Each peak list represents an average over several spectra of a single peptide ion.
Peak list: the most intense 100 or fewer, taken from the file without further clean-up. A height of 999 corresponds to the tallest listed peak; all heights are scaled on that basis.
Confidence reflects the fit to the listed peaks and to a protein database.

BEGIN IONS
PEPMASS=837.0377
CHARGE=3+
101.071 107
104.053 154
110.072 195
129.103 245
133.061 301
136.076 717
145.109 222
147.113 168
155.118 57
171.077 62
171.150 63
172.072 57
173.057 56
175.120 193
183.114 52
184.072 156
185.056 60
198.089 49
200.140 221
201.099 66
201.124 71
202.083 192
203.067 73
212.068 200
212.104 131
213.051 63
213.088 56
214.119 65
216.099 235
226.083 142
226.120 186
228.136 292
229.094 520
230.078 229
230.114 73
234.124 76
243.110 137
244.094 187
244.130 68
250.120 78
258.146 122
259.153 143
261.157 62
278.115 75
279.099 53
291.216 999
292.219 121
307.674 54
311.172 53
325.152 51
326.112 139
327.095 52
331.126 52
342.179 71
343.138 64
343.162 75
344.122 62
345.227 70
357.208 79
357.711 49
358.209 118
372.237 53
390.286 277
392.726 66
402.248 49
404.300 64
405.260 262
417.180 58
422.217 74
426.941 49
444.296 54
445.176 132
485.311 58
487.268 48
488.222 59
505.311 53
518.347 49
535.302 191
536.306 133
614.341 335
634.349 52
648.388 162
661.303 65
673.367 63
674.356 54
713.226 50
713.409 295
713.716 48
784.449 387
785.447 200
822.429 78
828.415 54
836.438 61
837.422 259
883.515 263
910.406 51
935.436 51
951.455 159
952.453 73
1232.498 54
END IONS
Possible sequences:
1) [+144.1021]-INNQVAVVVDS[+79.9663]DDS[+79.9663]DEDVK[+144.1021]: high
Formula: C92[13C]6H163N25[15N]2O45P2
Calculated mass: 2508.0914 Da
Share of listed intensity explained: 26%
Order not shown by the fragments: I1-N2, N3-Q4, V8-D15
Ions assigned:
Imm-Q 101.071
cleaved tag 145.109
y1 291.216
y1 isotope 292.219
internal NQV 342.179
b2 372.237
y2 390.286
y3 505.311
b4 614.341
y4 634.349
b5 713.409
b6 784.449
b6 isotope 785.447
b7 883.515

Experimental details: The sample is from Plasmodium falciparum. The method of fragmentation was HCD.